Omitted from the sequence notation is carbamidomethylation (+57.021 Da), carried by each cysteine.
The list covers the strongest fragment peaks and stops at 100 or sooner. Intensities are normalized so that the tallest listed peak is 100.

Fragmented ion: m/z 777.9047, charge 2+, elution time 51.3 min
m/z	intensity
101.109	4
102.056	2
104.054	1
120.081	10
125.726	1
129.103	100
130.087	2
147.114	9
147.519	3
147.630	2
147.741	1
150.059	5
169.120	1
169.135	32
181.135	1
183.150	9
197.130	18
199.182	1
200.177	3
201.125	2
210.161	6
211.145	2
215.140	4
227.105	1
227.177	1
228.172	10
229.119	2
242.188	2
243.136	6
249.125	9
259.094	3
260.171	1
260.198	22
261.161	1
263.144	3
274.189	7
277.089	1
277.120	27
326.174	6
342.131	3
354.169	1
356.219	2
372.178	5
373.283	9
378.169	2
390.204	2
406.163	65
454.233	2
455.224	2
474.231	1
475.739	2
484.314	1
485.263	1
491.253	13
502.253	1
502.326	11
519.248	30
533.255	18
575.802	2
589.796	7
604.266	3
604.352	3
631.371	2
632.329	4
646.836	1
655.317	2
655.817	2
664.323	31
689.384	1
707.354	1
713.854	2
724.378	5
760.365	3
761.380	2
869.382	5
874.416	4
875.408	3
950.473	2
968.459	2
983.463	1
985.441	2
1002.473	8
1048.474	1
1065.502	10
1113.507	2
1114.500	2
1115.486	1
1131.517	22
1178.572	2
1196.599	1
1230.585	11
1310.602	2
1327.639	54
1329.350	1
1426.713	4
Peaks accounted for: 150.06 y1 +M | 263.14 y2 +L | 378.17 y3 +D | 604.27 y5 +PE | 760.37 y6 +R | 874.42 y7 +N | 1002.47 y8 +Q | 1131.52 y9 +E | 1230.59 y10 +V | 1327.64 y11 +P | 664.32 y11++ | 1426.71 y12 +V | 713.85 y12++ | 228.17 b2 +KV | 646.84 b11++ | 372.18 y6-NH3++ | 985.44 y8-NH3 | 1113.51 y9-H2O | 1114.50 y9-NH3 | 1310.60 y11-NH3 | 655.32 y11-H2O++ | 210.16 b2-H2O | 211.15 b2-NH3 | 101.11 a1 | 200.18 a2 | 326.17 int PVE | 342.13 int PED | 454.23 int PVEQ | 724.38 int PVEQNR | 102.06 Imm-E | 104.05 Imm-M | 655.82 y11-H2O++ iso1
Match: KVPVEQNRPEDLM
Certainty: high, 99%
Other contenders: none in contention
Formula: C66H111N19O22S; Precursor error: +4.9 ppm; Intensity explained: 30%; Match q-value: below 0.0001; Source protein: Asr2p (ASR2, A0A1D8PTU7); Precursor neutral mass: 1553.795 Da; Residues the ladder does not order: P9-E10

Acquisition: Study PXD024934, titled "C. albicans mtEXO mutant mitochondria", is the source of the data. In terms of species, the sample is from Candida albicans. The sample: material: isolated mitochondria; extract: FASP trypsin digest. Protease used: trypsin. Mass spectrometer LTQ Orbitrap Elite, fragmentation HCD.